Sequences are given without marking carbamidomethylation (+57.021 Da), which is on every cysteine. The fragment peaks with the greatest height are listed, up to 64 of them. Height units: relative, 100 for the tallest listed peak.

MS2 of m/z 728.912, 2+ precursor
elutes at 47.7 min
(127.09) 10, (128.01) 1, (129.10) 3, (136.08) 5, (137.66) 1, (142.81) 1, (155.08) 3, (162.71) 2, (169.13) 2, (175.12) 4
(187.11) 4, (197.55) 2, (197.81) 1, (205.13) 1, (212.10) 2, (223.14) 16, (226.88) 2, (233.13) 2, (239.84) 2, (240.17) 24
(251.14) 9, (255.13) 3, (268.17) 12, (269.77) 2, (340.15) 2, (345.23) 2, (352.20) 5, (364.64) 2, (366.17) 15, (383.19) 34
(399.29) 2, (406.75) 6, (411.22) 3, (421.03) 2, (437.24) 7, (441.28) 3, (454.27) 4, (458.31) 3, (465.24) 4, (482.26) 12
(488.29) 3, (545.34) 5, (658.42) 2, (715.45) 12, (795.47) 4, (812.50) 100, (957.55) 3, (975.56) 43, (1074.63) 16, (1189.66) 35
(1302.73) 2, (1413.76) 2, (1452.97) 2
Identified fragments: y8 = 812.50 | y9 = 975.56 | y11 = 1189.66 | b3 = 383.19 | a2 = 240.17 | y10 = 1074.63 | b3-NH3 = 366.17 | y7 = 715.45 | b4 = 482.26 | b2 = 268.17 | a1 = 127.09 | b2-NH3 = 251.14 | y8^2+ = 406.75 | y5 = 545.34 | Imm-Y = 136.08 | a4 = 454.27 | b4-NH3 = 465.24 | y1 = 175.12 | y8-NH3 = 795.47 | y9-H2O = 957.55 | b1 = 155.08 | y4-NH3 = 441.28 | y4 = 458.31 | y9^2+ = 488.29 | y6 = 658.42 | y12 = 1302.73 | y3 = 345.23
Putative IDs:
#1 (+26.02)-QLDVYPGLSLGLR - 0.80
Neutral mass: 1455.809 Da

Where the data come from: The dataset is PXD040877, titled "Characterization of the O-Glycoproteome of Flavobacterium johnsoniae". Species sampled: Flavobacterium johnsoniae UW101. The protease here was trypsin. Measurements were performed with Orbitrap Fusion Lumos as the instrument.